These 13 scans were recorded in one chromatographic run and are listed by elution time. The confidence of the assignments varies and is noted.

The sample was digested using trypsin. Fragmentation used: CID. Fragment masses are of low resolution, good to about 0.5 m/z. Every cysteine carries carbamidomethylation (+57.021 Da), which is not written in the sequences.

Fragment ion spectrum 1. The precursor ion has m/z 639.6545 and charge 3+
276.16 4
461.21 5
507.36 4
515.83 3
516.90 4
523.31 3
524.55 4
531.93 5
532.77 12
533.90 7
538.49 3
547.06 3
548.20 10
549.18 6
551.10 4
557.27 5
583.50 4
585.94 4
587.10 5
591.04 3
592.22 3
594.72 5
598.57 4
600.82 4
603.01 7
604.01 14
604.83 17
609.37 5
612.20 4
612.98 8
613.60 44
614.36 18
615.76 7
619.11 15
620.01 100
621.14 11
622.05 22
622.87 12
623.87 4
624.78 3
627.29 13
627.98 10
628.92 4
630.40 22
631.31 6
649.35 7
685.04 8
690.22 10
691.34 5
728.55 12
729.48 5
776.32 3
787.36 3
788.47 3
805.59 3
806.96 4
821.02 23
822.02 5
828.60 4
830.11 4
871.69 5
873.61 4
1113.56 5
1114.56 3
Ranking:
1. VASNQGEELGQIAASNATR at M+1 | probable, 90%
Explained peaks: 276.16 y2 +TR, 461.21 y4 +NA, 548.20 y5 +S, 619.11 y6 +A, 690.22 y7 +A, 615.76 y12²⁺, 1113.56 b11, 613.60 b12²⁺ +I, 685.04 b14²⁺ +AA, 728.55 b15²⁺ +S, 604.83 b12-H2O²⁺, 821.02 b17²⁺ or y16-H2O²⁺, 691.34 y7 iso1, 1114.56 b11 iso1

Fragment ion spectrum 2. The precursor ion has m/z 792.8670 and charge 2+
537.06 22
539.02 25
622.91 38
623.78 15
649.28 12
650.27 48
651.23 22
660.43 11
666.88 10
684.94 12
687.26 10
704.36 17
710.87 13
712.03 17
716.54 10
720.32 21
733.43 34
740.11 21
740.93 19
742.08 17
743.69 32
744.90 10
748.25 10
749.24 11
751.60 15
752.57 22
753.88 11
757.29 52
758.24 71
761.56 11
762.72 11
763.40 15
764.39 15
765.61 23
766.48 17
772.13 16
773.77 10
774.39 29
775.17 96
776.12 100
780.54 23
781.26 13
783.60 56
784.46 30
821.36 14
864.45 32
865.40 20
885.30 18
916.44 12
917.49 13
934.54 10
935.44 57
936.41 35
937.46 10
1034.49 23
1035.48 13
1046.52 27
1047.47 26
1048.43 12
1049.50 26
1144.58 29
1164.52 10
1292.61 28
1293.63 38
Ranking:
1. YQEEVATLNEEMK at M+1 | confident, 99%
Explained peaks: 650.27 y5, 763.40 y6 +L, 864.45 y7 +T, 935.44 y8 +A, 1034.49 y9 +V, 1292.61 y11 +EE, 710.87 y12²⁺ +Q, 649.28 b5, 720.32 b6 +A, 821.36 b7 +T, 934.54 b8 +L, 916.44 b8-H2O, 917.49 b8-NH3 or y8-H2O, 783.60 prec-H2O²⁺, 651.23 y5 iso1, 865.40 y7 iso1, 936.41 y8 iso1, 1035.48 y9 iso1

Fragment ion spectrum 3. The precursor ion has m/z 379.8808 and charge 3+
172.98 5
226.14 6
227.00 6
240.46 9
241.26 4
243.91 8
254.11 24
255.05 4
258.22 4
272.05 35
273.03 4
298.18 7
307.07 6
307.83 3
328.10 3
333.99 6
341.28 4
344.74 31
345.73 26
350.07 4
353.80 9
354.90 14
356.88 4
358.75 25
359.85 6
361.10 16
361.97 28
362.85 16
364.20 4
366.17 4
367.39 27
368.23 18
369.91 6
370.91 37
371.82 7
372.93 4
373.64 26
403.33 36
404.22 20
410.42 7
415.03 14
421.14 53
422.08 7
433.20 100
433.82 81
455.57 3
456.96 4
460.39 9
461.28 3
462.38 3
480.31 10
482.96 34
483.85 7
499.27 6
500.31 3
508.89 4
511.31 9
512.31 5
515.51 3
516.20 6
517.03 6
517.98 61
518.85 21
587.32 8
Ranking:
1. DGVLHVIMPR at M+1 | probable, 95%
Explained peaks: 403.33 y3 +MPR, 516.20 y4 +I, 482.96 y8²⁺, 511.31 y9²⁺ +G, 172.98 b2 +DG, 358.75 b7-H2O²⁺, 254.11 y2-H2O or b3-H2O, 272.05 y2 or b3, 433.20 y7²⁺ or b8²⁺, 373.64 prec-H2O³⁺

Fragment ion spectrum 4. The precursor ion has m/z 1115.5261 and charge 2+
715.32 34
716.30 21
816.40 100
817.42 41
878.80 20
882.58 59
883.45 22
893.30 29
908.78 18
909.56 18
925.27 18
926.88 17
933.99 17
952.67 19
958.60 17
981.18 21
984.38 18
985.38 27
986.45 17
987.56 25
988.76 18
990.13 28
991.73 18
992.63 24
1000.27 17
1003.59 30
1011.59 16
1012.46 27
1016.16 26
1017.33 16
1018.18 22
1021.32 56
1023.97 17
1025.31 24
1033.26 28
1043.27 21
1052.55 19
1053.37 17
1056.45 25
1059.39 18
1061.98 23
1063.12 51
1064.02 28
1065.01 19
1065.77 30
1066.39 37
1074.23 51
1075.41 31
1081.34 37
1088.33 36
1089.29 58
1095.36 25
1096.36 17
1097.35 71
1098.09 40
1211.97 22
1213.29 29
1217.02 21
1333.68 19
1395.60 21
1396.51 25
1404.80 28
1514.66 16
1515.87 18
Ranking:
1. GYFNNTEATQSTVTPDGWLK at M+1 | unlikely, 30%
Explained peaks: 715.32 y6, 816.40 y7 +T, 1213.29 b11, 981.18 b9-NH3, 1395.60 b13-H2O, 1396.51 b13-NH3, 1514.66 b14 or y14-H2O, 817.42 y7 iso1

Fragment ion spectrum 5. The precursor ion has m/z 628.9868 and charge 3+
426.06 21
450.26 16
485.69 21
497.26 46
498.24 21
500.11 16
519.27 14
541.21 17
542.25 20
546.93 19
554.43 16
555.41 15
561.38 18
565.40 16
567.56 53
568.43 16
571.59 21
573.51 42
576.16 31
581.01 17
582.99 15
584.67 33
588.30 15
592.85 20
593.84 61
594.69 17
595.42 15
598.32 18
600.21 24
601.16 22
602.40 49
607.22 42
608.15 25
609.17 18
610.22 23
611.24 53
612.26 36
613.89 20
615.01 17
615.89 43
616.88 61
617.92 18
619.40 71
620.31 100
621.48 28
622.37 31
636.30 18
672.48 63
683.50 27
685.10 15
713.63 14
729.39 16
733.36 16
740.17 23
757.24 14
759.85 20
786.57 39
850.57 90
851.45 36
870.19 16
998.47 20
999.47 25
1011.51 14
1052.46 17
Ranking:
1. AIQDILFLACSHPENR at M+1 | unlikely, 30%
2. ALQDLLFLACSHPENR at M+1 | unlikely, 30%
3. ALQDILFLACSHPENR at M+1 | unlikely, 30%
Explained peaks, assuming the first: 485.69 y8²⁺, 542.25 y9²⁺ +L, 615.89 y10²⁺ +F, 672.48 y11²⁺ +L, 786.57 y13²⁺ +DI, 850.57 y14²⁺ +Q, 567.56 y14³⁺, 541.21 b5, 573.51 b10²⁺, 616.88 b11²⁺ +S, 636.30 b6-H2O

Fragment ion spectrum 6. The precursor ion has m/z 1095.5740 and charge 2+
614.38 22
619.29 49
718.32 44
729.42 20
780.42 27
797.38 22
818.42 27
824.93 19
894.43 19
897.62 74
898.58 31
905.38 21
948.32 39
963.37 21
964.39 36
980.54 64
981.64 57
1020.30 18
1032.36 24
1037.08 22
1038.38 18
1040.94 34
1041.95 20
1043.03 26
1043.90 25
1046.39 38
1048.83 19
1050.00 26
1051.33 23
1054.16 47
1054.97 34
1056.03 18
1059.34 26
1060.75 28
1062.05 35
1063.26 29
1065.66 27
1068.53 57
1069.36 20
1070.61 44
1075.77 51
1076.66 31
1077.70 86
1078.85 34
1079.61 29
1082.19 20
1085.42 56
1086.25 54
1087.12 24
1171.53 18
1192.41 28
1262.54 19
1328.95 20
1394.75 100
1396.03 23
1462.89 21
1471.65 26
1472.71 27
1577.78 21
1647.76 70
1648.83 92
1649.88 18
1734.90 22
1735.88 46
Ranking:
1. QVVQSPENDIVYVVGIAGSSK at M+1 | possible, 60%
2. QVVQSPEN(+0.98)DIVYVVGIAGSSK | unlikely, 5%
Explained peaks, assuming the first: 619.29 y7, 718.32 y8 +V, 980.54 y10 +YV, 1647.76 y16, 1734.90 y17 +S, 1471.65 b13, 963.37 y10-NH3, 1192.41 y12 or b11-NH3, 1472.71 b13 iso1

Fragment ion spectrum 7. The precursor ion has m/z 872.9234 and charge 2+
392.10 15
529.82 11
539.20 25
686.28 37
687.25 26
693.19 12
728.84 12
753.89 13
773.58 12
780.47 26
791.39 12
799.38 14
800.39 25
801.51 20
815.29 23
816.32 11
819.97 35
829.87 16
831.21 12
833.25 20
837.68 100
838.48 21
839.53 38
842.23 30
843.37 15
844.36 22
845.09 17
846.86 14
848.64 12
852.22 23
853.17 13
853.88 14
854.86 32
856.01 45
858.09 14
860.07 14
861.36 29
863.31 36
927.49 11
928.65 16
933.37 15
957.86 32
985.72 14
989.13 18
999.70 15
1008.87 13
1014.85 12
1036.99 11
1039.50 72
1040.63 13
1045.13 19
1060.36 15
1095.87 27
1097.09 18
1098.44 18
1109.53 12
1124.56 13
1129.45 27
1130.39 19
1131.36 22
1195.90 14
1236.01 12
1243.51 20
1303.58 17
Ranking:
1. ESGVELGSSVLFFGCR at M+1 | probable, 85%
Explained peaks: 392.10 y3 +GCR, 539.20 y4 +F, 686.28 y5 +F, 799.38 y6 +L, 1129.45 y10, 927.49 b10-H2O, 863.31 prec-H2O²⁺, 1130.39 y10 iso1

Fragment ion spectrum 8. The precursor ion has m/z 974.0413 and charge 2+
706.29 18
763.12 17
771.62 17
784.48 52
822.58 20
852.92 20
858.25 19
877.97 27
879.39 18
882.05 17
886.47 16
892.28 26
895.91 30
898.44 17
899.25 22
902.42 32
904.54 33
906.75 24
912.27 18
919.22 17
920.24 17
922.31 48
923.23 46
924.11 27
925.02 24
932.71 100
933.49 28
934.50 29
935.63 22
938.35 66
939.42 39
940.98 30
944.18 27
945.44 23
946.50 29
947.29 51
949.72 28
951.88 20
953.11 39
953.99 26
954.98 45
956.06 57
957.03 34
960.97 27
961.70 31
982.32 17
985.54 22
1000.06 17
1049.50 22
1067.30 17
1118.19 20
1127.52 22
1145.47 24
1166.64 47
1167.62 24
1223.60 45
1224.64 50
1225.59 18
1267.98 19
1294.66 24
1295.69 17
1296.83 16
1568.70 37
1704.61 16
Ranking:
1. GVYNFAAGPATLPLSVLQK at M+1 | likely, 70%
Explained peaks: 784.48 y7, 1166.64 y11, 1223.60 y12 +G, 1294.66 y13 +A, 1049.50 b11, 706.29 b7-NH3, 1145.47 b12-NH3, 1167.62 y11 iso1, 1295.69 y13 iso1

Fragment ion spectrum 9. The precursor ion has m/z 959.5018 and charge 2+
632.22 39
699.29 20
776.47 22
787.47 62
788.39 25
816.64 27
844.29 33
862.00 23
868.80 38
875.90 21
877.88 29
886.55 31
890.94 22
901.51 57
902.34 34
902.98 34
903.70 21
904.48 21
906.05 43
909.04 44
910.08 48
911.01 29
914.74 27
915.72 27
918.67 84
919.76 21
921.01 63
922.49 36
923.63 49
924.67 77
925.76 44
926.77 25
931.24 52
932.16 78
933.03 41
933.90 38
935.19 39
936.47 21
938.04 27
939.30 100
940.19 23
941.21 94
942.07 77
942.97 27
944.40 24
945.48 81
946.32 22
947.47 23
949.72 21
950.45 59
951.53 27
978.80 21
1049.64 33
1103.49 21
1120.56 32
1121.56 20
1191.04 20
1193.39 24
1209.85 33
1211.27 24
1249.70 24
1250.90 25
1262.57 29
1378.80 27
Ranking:
1. APELQEEAVYGLTEVLR at M+1 | likely, 80%
Explained peaks: 787.47 y7, 1049.64 y9 +VY, 1120.56 y10 +A, 1249.70 y11 +E, 1378.80 y12 +E, 923.63 y16²⁺, 788.39 y7 iso1, 1121.56 y10 iso1

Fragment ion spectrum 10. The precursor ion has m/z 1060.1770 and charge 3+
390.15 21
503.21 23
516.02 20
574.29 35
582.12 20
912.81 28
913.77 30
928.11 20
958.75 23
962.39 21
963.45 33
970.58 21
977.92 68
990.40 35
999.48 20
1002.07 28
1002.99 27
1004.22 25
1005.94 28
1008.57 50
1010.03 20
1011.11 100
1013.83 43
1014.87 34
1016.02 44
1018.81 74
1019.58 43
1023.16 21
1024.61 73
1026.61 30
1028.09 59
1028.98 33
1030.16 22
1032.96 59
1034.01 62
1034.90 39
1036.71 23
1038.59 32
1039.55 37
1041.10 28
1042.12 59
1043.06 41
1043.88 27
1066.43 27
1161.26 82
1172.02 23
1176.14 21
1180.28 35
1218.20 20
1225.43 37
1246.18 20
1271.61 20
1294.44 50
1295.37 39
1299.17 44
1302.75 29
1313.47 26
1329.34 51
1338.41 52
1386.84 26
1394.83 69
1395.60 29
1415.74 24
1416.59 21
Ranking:
1. AHNFGWTNGDSILADSGTEQLEFIALSQR at M+1 | possible, 45%
Explained peaks: 390.15 y3 +SQR, 503.21 y4 +L, 574.29 y5 +A, 963.45 y8 +EFI, 1039.55 y19²⁺, 1246.18 b23²⁺, 1302.75 b24²⁺ +I, 1338.41 b25²⁺ +A, 1394.83 b26²⁺ +L

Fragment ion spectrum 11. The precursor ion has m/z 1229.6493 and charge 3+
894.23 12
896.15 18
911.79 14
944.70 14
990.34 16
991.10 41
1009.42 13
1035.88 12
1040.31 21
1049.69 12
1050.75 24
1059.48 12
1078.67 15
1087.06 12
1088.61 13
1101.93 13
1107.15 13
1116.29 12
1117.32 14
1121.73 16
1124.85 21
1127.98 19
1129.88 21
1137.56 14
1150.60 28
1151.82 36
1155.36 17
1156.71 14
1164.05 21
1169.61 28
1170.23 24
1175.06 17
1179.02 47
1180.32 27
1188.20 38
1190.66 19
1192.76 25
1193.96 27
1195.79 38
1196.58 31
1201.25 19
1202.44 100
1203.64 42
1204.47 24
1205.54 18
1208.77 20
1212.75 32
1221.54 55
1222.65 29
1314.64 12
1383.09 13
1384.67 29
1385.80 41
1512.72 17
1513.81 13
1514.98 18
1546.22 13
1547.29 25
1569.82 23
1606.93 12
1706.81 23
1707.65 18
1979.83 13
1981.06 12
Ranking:
1. LLAHPATPEDLEVGYVPLSLGGAYPGLYLFTSPAR at M+2 | probable, 90%
Explained peaks: 1221.54 y11, 1384.67 y12 +Y, 1512.72 y14 +GA, 1569.82 y15 +G, 1040.31 y20²⁺, 1121.73 y21²⁺ +Y, 1606.93 b15, 1087.06 b21²⁺, 1049.69 b20-H2O²⁺ or y9-H2O, 1222.65 y11 iso1, 1513.81 y14 iso1

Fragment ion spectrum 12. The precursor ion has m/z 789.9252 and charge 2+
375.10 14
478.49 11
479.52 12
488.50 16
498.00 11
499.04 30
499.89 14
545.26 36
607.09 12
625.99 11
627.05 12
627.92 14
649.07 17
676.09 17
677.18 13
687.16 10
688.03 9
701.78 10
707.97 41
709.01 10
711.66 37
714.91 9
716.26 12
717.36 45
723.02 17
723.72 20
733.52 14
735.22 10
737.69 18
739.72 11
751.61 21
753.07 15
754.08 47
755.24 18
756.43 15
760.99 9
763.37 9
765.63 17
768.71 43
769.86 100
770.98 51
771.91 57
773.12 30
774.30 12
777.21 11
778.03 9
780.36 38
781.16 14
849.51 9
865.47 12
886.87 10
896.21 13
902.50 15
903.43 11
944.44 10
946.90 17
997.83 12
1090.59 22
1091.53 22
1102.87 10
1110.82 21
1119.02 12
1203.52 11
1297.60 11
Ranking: none found

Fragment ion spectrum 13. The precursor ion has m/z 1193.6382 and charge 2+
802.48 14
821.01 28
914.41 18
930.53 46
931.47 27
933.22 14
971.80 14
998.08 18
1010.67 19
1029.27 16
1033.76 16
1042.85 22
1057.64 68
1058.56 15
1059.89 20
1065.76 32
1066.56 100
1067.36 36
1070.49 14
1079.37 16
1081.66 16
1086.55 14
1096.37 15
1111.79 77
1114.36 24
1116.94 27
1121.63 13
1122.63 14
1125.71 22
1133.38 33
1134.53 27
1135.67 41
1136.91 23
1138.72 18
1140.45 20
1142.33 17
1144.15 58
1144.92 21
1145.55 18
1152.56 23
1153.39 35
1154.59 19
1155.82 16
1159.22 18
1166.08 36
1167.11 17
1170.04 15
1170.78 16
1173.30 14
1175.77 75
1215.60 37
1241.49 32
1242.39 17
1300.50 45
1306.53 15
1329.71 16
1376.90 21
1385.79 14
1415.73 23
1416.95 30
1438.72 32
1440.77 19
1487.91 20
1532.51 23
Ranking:
1. NIWADDLAASLATLQSLEAVVGK at M+1 | possible, 60%
Explained peaks: 802.48 y8, 930.53 y9 +Q, 1215.60 y12 +ATL, 1415.73 y14 +SL, 1057.64 b10, 1241.49 b12 +LA, 1152.56 b11-H2O, 931.47 y9 iso1, 1058.56 b10 iso1, 1242.39 b12 iso1